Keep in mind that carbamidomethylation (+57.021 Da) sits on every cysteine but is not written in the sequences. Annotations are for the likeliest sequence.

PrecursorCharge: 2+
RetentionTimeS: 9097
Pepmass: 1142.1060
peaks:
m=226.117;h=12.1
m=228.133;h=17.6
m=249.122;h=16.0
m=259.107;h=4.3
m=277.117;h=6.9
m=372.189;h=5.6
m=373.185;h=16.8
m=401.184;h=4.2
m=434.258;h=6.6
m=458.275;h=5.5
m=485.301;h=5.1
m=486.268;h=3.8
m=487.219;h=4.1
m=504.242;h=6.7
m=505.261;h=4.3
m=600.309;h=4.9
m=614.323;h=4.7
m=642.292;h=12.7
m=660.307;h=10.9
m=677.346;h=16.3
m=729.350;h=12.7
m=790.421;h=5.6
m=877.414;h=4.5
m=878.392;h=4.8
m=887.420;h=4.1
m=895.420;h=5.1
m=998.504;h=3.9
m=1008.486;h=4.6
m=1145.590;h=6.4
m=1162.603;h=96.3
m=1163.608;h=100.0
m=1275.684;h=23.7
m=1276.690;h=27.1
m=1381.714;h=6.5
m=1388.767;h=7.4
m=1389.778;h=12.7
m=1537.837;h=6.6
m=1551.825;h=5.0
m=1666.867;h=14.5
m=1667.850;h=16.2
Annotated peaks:
434.26: y4
677.35: y6 +QD
790.42: y7 +I
1162.60: y10 +PQF
1275.68: y11 +L
1388.77: y12 +L
1551.83: y13 +Y
1666.87: y14 +D
277.12: b2 +EF
504.24: b4 +LN
895.42: b7 +IDY
1008.49: b8 +L
660.31: y6-NH3
1145.59: y10-NH3
259.11: b2-H2O
372.19: b3-H2O
487.22: b4-NH3
600.31: b5-NH3
877.41: b7-H2O
878.39: b7-NH3
249.12: a2
226.12: internal-PQ
228.13: internal-LN
373.19: internal-PQF
486.27: internal-LPQF
505.26: internal-IDYL
614.32: internal-PQFIQ
729.35: internal-PQFIQD
1163.61: y10 13C
1276.69: y11 13C
Top candidate: EFLNIDYLLPQFIQDSSIK
Estimated confidence: high, 90%
Also possible: none in contention
Modifications: none
Mass error: +6.1 ppm
Share of listed intensity explained: 86%
Backbone bonds with an ion: 10 of 18
From protein: Uncharacterized protein (MEDL_22038, A0A8S3RGU2)
Residues: 413-431
Species: Mytilus edulis
Neutral mass: 2282.197 Da
Order not fixed by the main ion series: E1-F2, L3-N4, P10-F12, Q14-D15, S16-K19

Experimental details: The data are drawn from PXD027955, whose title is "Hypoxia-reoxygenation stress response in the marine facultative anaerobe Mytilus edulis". The sample material stems from Mytilus edulis. The sample: material: digestive gland mitochondria; extract: phosphoprotein enrichment; treatment: hypoxia-reoxygenation (10 min anoxia, 15 min reoxygenation). The peptides result from digestion with trypsin. Instrument for these spectra: Q Exactive.